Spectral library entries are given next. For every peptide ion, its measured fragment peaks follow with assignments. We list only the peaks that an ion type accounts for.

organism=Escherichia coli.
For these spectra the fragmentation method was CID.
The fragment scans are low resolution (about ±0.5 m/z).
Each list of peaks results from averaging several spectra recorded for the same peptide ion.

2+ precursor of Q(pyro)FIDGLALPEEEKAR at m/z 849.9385
372.1 / 5 (b3)
374.3 / 10 (y3)
429.8 / 9 (y7^2+)
485.2 / 5 (y4-H2O)
503.3 / 14 (y4)
521.7 / 6 (y9^2+)
544.1 / 42 (b5)
545.1 / 10 (b5 isotope)
607.0 / 99 (y11^2+)
629.1 / 17 (a6)
632.3 / 18 (y5)
633.4 / 5 (y5 isotope)
639.1 / 12 (b6-H2O)
657.1 / 78 (b6)
658.1 / 21 (b6 isotope)
664.5 / 9 (y12^2+)
710.1 / 13 (b7-H2O)
728.2 / 100 (b7)
729.2 / 30 (b7 isotope)
761.3 / 6 (y6)
823.3 / 5 (b8-H2O)
840.7 / 19 (p-H2O^2+)
858.4 / 30 (y7)
859.4 / 13 (y7 isotope)
971.4 / 74 (y8)
972.4 / 29 (y8 isotope)
1042.4 / 68 (y9)
1043.5 / 29 (y9 isotope)
P(correct): 0.99

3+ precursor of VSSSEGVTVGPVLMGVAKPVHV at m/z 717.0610
490.2 / 5 (b5)
624.2 / 14 (y12^2+)
646.3 / 10 (b7)
652.6 / 100 (y13^2+)
702.2 / 37 (y14^2+)
752.7 / 84 (y15^2+)
802.4 / 16 (y16^2+)
828.3 / 17 (b9-H2O)
829.4 / 6 (b9-H2O isotope)
830.7 / 61 (y17^2+)
846.3 / 16 (b9)
895.1 / 12 (y18^2+)
938.7 / 13 (y19^2+)
982.2 / 29 (y20^2+)
1025.8 / 8 (y21^2+)
P(correct): 0.99

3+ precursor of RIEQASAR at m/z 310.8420
129.1 / 6 (a1)
167.1 / 10 (y3^2+)
175.2 / 7 (y1)
246.1 / 18 (y2)
255.4 / 10 (b4-H2O^2+)
264.3 / 46 (b4^2+)
266.8 / 9 (y5^2+)
270.3 / 31 (b2)
333.3 / 100 (y3)
343.3 / 13 (b6^2+)
399.3 / 28 (b3)
400.4 / 4 (b3 isotope)
404.3 / 40 (y4)
405.3 / 5 (y4 isotope)
527.2 / 52 (b4)
528.2 / 7 (b4 isotope)
598.3 / 7 (b5)
P(correct): 0.99

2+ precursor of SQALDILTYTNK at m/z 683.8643
216.2 / 23 (b2)
287.2 / 28 (b3)
362.3 / 32 (y3)
400.1 / 15 (b4)
497.0 / 20 (b5-H2O)
515.1 / 21 (b5)
525.1 / 61 (y4)
609.3 / 16 (y5-NH3)
610.2 / 22 (b6-H2O)
626.3 / 100 (y5)
627.4 / 40 (y5 isotope)
628.3 / 55 (b6)
629.4 / 21 (b6 isotope)
674.8 / 55 (p-H2O^2+)
723.2 / 12 (b7-H2O)
724.4 / 13 (b7-NH3)
739.3 / 81 (y6)
740.4 / 33 (y6 isotope)
741.4 / 42 (b7)
742.3 / 13 (b7 isotope)
842.5 / 38 (b8)
852.4 / 32 (y7)
853.5 / 16 (y7 isotope)
967.3 / 79 (y8)
968.4 / 39 (y8 isotope)
987.4 / 21 (b9-H2O)
1005.3 / 17 (b9)
1080.5 / 76 (y9)
1081.6 / 37 (y9 isotope)
1151.4 / 69 (y10)
1152.6 / 38 (y10 isotope)
P(correct): 0.99

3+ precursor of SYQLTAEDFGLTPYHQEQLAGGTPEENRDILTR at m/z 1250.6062
502.3 / 10 (y4)
729.5 / 13 (y13^2+)
765.0 / 8 (y14^2+)
1014.0 / 8 (y18^2+)
1082.5 / 14 (y19^2+)
1087.0 / 7 (y29^3+)
1204.4 / 10 (b22^2+)
1212.7 / 100 (y21^2+)
1319.6 / 13 (y23^2+)
1348.3 / 56 (y24^2+)
1421.9 / 88 (y25^2+)
1423.2 / 13 (b26-H2O^2+)
1479.3 / 32 (y26^2+)
1534.7 / 10 (y27-H2O^2+)
1543.9 / 32 (y27^2+)
1579.5 / 35 (y28^2+)
1624.6 / 14 (b29^2+)
1629.7 / 29 (y29^2+)
1686.2 / 12 (y30^2+)
P(correct): 0.99